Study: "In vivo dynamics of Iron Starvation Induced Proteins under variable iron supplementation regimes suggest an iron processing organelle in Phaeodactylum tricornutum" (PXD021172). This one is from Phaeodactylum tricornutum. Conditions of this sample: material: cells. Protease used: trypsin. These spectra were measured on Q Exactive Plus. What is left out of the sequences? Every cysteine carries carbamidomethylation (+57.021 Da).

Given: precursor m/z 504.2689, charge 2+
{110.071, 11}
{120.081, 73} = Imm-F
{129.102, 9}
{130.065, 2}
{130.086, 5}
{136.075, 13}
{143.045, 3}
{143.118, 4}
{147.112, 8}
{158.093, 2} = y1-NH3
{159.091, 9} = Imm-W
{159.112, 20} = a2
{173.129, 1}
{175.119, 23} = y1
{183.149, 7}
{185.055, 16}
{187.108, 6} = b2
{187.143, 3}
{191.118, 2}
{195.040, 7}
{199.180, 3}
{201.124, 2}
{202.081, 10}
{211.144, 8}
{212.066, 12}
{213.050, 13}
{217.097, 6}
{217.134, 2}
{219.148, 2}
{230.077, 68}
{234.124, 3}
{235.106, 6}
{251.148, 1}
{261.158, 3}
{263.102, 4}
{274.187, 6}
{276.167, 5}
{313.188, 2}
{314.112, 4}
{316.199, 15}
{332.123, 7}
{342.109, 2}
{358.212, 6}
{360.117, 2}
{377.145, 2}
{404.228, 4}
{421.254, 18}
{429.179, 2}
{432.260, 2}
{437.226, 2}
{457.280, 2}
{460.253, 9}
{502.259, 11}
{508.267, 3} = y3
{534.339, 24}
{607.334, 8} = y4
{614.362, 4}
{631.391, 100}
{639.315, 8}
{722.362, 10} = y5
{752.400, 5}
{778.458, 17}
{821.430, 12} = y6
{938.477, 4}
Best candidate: SVVDVFWR - 99%
PTMs: none | Formula: C48H70N12O12 | Monoisotopic mass: 1006.5236 Da | Error: -0.4 ppm | Intensity explained: 25% | Backbone bonds with an ion: 5 of 7 | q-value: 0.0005 | Taxon: Phaeodactylum tricornutum | Observed mass: 1006.523 Da | Residues the ladder does not order: S1-V2, F6-W7